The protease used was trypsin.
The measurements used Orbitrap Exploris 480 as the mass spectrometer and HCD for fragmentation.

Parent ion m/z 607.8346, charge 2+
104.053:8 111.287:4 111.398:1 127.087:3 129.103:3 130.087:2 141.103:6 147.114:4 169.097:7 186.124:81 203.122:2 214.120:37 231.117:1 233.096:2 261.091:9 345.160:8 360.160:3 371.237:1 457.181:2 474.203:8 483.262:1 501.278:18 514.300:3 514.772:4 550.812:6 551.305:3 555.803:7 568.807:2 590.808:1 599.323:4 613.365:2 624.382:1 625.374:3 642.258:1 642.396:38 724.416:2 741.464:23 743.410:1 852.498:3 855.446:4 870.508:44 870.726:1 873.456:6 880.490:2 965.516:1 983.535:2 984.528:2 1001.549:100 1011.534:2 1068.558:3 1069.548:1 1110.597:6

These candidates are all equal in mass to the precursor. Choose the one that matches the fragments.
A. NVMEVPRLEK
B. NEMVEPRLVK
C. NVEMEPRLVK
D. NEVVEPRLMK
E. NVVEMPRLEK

Final answer: A, NVMEVPRLEK. Matched b and y ions stand at 12 for A, 6 for B, 9 for C, 3 for D and 7 for E.

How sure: 99%
Explained peaks: 104.053 is imm(M) | 129.103 is y1-18 | 130.087 is y1-17 | 147.114 is y1 | 186.124 is a2 | 203.122 is int(VM-28) | 214.120 is b2 | 231.117 is int(VM) | 233.096 is int(ME-28) | 261.091 is int(ME) | 345.160 is b3 | 360.160 is int(VME) | 371.237 is y6^2+ | 457.181 is b4-17 | 474.203 is b4 | 501.278 is y8^2+ | 550.812 is y9^2+ | 599.323 is prec-17^2+ | 624.382 is y5-18 | 625.374 is y5-17 | 642.396 is y5 | 741.464 is y6 | 852.498 is y7-18 | 870.508 is y7 | 983.535 is y8-18 | 984.528 is y8-17 | 1001.549 is y8 | 1068.558 is b9